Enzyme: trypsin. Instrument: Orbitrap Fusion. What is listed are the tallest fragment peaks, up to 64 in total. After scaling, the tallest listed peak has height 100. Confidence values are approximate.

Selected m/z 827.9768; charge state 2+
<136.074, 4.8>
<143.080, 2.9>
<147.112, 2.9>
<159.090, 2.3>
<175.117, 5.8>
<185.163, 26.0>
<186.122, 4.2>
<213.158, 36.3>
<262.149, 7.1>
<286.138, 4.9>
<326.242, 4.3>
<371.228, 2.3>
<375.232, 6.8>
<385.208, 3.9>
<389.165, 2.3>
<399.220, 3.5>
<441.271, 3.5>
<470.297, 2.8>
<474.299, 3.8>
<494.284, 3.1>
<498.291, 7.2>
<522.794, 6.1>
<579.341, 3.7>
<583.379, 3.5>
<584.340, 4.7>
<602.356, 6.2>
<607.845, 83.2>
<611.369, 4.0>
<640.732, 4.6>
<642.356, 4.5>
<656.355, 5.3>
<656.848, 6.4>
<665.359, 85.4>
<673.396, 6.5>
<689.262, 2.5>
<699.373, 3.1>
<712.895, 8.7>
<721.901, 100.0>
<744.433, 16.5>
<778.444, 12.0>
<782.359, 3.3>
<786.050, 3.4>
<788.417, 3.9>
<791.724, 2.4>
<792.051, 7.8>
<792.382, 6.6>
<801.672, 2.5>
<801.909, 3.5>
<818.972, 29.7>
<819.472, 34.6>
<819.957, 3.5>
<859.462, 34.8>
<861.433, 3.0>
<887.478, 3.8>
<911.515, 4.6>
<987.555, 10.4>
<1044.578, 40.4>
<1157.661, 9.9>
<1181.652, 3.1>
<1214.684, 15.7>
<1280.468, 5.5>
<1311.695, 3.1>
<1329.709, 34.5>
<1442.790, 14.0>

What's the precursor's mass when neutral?
M = (m/z − 1.00728) × 2 = 1653.939 Da.

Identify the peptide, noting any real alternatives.
VILN[Deamidated]GLGKDAAQVISR
Match confidence: 99%

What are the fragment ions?
  143.080 int(AA)
  175.117 y1
  185.163 a2
  186.122 int(GK)
  213.158 b2
  262.149 y2
  286.138 int(LN[Deamidated]G)
  326.242 b3
  375.232 y3
  399.220 int(ILN[Deamidated]G)
  441.271 b4
  470.297 a5
  474.299 y4
  494.284 y9^2+
  498.291 b5
  522.794 y10^2+
  579.341 y11^2+
  583.379 a6
  602.356 y5
  607.845 y12^2+
  611.369 b6
  656.355 y13-H2O^2+
  656.848 y13-NH3^2+
  665.359 y13^2+
  673.396 y6
  712.895 y14-H2O^2+
  721.901 y14^2+
  744.433 y7
  778.444 y15^2+
  818.972 prec-H2O^2+
  819.472 prec-NH3^2+
  859.462 y8
  911.515 b9
  987.555 y9
  1044.578 y10
  1157.661 y11
  1181.652 b12
  1214.684 y12
  1311.695 y13-H2O
  1329.709 y13
  1442.790 y14

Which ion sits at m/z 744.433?
m/z 744.433, ion y7, the last 7 residues (AAQVISR), charge 1+.